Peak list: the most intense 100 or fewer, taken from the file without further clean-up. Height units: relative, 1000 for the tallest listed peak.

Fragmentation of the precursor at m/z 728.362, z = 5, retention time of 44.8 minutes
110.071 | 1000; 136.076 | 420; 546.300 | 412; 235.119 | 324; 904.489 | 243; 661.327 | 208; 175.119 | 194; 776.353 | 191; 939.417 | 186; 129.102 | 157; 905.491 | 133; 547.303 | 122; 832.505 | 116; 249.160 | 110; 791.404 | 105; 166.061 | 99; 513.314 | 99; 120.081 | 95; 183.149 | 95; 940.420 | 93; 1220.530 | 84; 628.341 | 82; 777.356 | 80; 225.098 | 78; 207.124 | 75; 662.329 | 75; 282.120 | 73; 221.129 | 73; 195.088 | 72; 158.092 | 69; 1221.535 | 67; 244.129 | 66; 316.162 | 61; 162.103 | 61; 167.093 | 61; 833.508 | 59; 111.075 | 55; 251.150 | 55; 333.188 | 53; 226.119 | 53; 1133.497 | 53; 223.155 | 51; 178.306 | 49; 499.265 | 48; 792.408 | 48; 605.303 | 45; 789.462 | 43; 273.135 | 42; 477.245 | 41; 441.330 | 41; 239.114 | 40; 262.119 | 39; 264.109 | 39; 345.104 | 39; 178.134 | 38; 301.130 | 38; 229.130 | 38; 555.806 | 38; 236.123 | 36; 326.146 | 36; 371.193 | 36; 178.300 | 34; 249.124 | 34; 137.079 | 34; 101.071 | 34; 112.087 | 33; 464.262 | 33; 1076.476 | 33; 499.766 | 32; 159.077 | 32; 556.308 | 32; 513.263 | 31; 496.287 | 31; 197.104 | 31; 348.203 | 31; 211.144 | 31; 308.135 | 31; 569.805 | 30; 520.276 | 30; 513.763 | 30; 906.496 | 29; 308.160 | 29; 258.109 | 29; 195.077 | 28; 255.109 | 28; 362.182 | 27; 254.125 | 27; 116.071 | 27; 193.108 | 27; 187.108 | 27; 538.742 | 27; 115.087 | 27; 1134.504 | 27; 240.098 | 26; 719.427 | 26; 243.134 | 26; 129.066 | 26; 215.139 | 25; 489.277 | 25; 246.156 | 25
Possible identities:
1. IYDKIRDPHLEQLSHTFNPLSGHYDDGGVSAR	very high, 99%
Mods: none | Monoisotopic mass: 3636.7710 Da | Intensity explained: 81% | Protein: Tyrosinase copper-binding domain-containing protein (O3P69_015363, A0AAW0T582) | Protein's organism: Scylla paramamosain | Measured neutral mass: 3636.774 Da | Order not shown by the fragments: I1-K4, I5-R6, P8-H9, L10-L20, G28-V29
Annotation:
175.119 → y1
246.156 → y2
333.188 → y3
489.277 → y5
546.300 → y6
661.327 → y7
776.353 → y8
939.417 → y9
1076.476 → y10
538.742 → y10 2+
1133.497 → y11
1220.530 → y12
520.276 → b4
789.462 → b6
904.489 → b7
569.805 → b9 2+
158.092 → y1-NH3
229.130 → y2-NH3
316.162 → y3-NH3
249.160 → a2
159.077 → internal-SA
167.093 → internal-GH-CO
183.149 → internal-PL-CO
187.108 → internal-VS
195.088 → internal-GH
197.104 → internal-SH-CO
207.124 → internal-PH-CO
211.144 → internal-PL
215.139 → internal-LE-CO
221.129 → internal-TF-CO
223.155 → internal-HL-CO
225.098 → internal-SH
235.119 → internal-PH
239.114 → internal-HT
240.098 → internal-EQ-H2O
243.134 → internal-LE
244.129 → internal-DK
249.124 → internal-TF
251.150 → internal-HL
258.109 → internal-EQ
262.119 → internal-FN
264.109 → internal-SGH-H2O
273.135 → internal-HY-CO
282.120 → internal-SGH
301.130 → internal-HY
308.135 → internal-SHT-H2O
326.146 → internal-SHT
345.104 → internal-DDGG
348.203 → internal-PHL
371.193 → internal-LEQ
477.245 → internal-PHLE
513.314 → internal-DKIR
605.303 → internal-PHLEQ
101.071 → Imm-Q
110.071 → Imm-H
112.087 → Imm-R-NH3
120.081 → Imm-F
136.076 → Imm-Y
111.075 → Imm-H 13C
137.079 → Imm-Y 13C
236.123 → internal-PH 13C
547.303 → y6 13C
662.329 → y7 13C
777.356 → y8 13C
905.491 → b7 13C
906.496 → b7 13C2
940.420 → y9 13C
1134.504 → y11 13C
1221.535 → y12 13C

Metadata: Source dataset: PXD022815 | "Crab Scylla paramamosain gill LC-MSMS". The sample material stems from Scylla paramamosain. Proteins were subjected to digestion with trypsin. The peptide ions were fragmented by HCD; the mass spectrometer was Orbitrap Fusion Lumos.